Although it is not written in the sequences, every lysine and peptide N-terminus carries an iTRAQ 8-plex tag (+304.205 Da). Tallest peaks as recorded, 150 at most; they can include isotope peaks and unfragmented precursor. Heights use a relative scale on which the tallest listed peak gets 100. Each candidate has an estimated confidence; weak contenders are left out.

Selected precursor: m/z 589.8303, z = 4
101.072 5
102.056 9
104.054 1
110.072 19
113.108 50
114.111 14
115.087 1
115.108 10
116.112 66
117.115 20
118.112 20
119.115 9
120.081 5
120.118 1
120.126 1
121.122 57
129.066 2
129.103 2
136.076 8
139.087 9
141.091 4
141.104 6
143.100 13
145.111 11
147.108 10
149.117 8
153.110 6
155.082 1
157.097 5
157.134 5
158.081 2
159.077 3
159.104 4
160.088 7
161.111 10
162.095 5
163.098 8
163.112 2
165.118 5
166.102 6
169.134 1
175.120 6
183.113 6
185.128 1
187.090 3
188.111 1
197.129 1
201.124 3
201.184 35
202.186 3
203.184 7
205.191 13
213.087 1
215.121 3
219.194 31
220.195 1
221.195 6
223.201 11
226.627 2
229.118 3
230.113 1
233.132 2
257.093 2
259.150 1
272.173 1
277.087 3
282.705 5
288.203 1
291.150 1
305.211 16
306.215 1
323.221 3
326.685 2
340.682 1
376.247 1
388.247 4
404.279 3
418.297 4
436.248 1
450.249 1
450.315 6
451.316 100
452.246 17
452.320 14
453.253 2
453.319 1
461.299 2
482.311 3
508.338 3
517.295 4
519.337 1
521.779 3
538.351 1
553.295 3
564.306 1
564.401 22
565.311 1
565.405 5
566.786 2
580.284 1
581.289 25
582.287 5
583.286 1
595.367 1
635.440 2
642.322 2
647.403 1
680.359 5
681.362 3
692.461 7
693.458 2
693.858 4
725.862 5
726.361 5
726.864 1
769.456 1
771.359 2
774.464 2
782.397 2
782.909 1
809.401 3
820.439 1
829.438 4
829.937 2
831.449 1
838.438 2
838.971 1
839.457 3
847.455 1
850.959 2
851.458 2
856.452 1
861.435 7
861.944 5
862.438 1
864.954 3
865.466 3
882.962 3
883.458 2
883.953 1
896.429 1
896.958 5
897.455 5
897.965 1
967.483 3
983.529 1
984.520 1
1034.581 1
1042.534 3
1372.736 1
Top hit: M[Oxidation]EVESSVRPDLTGALK - firm, 99%
Mods: oxidation on M1 | Chemical formula: C87[13C]14H174N26[15N]2O33S | Precursor error: -0.4 ppm | Backbone bonds with an ion: 11 of 15 | Measured neutral mass: 2355.292 Da | Residues whose order the peaks leave open: S6-D10
Peak labels:
451.32  y1+
564.40  y2+
282.71  y2++
635.44  y3+
692.46  y4+
774.46  y12++
838.97  y13++
452.25  b1+
581.29  b2+
680.36  b3+
809.40  b4+
896.43  b5+
725.86  b10++
782.40  b11++
861.44  b13++
896.96  b14++
388.25  y5-H2O++
517.30  b2-CH4SO+
553.30  a2+
230.11  TGA internal
102.06  Imm-E
104.05  Imm-M
305.21  cleaved tag
113.11  reporter
114.11  reporter
115.11  reporter
116.11  reporter
117.12  reporter
118.11  reporter
119.12  reporter
120.12  reporter
121.12  reporter
306.22  cleaved tag iso1
452.32  y1+ iso1
453.25  b1+ iso1
453.32  y1+ iso2
565.41  y2+ iso1
582.29  b2+ iso1
583.29  b2+ iso2
681.36  b3+ iso1
693.46  y4+ iso1
726.36  b10++ iso1
726.86  b10++ iso2
861.94  b13++ iso1
862.44  b13++ iso2
897.46  b14++ iso1

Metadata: The analysed material came from Acanthochromis polyacanthus. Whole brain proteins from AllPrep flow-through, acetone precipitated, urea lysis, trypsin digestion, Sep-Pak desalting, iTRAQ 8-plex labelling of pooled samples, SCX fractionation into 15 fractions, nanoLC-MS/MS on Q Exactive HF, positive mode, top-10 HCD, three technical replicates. Experimental condition: material: whole brain; time: juvenile, 5 weeks old; extract: protein, tryptic peptides, SCX fractionated; mixed channels: control and elevated CO2 (short-term, long-term, inter-generational) for sensitive and tolerant parental phenotypes. The proteins underwent trypsin digestion. Measured on Q Exactive HF.